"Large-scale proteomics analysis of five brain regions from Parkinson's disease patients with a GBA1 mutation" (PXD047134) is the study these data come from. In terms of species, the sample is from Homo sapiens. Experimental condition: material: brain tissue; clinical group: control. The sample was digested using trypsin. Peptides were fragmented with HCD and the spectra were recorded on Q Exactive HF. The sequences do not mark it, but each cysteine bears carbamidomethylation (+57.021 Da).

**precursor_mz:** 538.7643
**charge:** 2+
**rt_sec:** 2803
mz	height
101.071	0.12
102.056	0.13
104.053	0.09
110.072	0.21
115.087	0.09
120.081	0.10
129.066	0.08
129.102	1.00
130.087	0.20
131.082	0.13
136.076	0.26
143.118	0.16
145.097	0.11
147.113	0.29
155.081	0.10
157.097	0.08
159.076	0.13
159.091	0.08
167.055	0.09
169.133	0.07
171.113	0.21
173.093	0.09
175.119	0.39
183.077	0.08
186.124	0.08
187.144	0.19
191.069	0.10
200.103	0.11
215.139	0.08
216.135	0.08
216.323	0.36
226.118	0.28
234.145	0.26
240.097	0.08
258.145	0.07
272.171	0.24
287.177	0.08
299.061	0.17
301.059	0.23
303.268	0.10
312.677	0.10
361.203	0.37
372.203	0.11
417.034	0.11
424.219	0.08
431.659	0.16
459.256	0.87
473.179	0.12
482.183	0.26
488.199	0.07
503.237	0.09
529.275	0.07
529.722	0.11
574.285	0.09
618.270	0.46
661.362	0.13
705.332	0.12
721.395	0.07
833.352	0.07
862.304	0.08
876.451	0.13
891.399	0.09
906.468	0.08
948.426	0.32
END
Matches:
  KGWMDPQSK (secure, 99%)
Modified residues: none | Precursor error: +1.8 ppm | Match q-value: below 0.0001 | Protein: P2X purinoceptor 7 (P2RX7, Q99572) | Species: Homo sapiens | Precursor neutral mass: 1075.514 Da
Peak assignments: y1 (147.113), y2 (234.145), y4 (459.256), y5 (574.285), y6 (705.332), y7 (891.399), y8 (948.426), b2 (186.124), b3 (372.203), b4 (503.237), b5 (618.270), y1-H2O (129.102), y1-NH3 (130.087), y2-H2O (216.135), immonium Q (101.071), immonium M (104.053), immonium W (159.091)